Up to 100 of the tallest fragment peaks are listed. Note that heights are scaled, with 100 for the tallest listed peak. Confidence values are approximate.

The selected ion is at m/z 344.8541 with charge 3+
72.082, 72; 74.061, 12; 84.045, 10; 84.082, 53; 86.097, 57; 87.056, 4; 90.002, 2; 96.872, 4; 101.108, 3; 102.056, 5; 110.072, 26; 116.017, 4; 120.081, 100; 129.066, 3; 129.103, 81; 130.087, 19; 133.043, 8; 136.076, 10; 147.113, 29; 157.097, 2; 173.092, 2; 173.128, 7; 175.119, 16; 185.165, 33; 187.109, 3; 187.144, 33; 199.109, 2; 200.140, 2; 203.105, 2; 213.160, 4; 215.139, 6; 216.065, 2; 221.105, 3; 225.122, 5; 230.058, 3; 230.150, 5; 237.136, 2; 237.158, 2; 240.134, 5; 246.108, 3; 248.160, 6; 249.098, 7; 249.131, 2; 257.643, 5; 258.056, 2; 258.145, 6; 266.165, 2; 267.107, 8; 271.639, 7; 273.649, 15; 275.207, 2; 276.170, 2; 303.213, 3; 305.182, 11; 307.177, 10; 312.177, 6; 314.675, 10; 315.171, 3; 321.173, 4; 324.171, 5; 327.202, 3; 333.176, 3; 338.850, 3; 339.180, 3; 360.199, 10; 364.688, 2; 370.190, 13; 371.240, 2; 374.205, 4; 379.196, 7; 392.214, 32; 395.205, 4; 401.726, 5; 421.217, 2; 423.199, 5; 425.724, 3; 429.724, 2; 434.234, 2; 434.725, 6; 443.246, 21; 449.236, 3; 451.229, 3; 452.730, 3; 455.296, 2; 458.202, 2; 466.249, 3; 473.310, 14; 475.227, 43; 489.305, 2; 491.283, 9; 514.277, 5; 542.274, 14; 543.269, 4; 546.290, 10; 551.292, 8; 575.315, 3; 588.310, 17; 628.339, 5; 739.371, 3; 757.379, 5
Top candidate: FKEHVSGTK (confident)
Molecular formula: C46H73N13O14
Calculated mass: 1031.5400 Da
Precursor error: +0.5 ppm
Explained intensity: 59%
Protein: Eukaryotic translation initiation factor 3 subunit A (RPG1, P38249)
Taxon: Saccharomyces cerevisiae
Measured neutral mass: 1031.540 Da
Peak annotations: {"imm V": 72.08, "y1^2+": 74.06, "imm E-H2O": 84.05, "imm K-NH3": 84.08, "imm K": 101.11, "imm E": 102.06, "imm H": 110.07, "imm F": 120.08, "y1-H2O": 129.10, "y1-NH3": 130.09, "y1": 147.11, "internal-VS": 187.11, "y2-H2O": 230.15, "y5-H2O^2+": 237.14, "internal-KE-H2O": 240.13, "internal-SGT": 246.11, "y2": 248.16, "internal-EH-H2O": 249.10, "internal-KE": 258.15, "internal-EH": 267.11, "b4^2+": 271.64, "b2": 276.17, "y3": 305.18, "y6^2+": 314.68, "b5^2+": 321.17, "parent-H2O^3+": 338.85, "parent-NH3^3+": 339.18, "b6^2+": 364.69, "y7-H2O^2+": 370.19, "y4-H2O": 374.21, "y7^2+": 379.20, "y4": 392.21, "internal-KEH": 395.21, "y8-H2O^2+": 434.23, "b8-H2O^2+": 434.73, "y8^2+": 443.25, "y5": 491.28, "a4": 514.28, "b4": 542.27, "y6": 628.34, "y7-H2O": 739.37, "y7": 757.38}

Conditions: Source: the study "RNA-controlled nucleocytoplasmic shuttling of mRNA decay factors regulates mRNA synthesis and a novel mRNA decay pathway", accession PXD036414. The sample material stems from Saccharomyces cerevisiae. The proteins underwent trypsin digestion. Spectra were recorded on Q Exactive using HCD fragmentation.